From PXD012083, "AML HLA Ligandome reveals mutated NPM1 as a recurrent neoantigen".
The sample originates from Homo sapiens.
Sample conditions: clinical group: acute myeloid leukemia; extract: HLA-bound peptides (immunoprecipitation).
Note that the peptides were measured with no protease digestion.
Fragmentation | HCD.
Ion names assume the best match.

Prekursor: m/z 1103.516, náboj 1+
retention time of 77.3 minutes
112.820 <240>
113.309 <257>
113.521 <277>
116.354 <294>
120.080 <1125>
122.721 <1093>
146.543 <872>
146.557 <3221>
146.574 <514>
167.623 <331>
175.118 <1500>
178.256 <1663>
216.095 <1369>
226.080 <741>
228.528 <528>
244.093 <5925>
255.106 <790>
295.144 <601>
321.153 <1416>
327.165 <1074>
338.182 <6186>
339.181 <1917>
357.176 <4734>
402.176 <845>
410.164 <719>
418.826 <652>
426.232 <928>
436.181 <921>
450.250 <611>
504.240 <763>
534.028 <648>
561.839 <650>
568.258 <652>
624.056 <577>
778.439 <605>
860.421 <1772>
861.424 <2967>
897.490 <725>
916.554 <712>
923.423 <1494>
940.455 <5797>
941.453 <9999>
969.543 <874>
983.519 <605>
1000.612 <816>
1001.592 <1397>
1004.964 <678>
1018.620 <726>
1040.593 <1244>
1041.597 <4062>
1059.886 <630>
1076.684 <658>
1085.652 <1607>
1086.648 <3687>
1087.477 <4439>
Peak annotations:
338.182  y2
244.093  b2
357.176  b3
860.421  y6
216.095  a2
120.080  imm(F)
504.240  b4
Putative IDs: {"NEIFFDRY": "95%"}
Molecular formula: C52H70N12O15
Monoisotopic mass: 1102.5084 Da
Share of listed intensity explained: 24%
Bonds covered: 4 of 7
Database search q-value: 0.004
From protein: DNA replication licensing factor MCM4 (MCM4, P33991)
Location: 242-249
Taxon: Homo sapiens
Order taken from the database: N1-E2, F5-D6, R7-Y8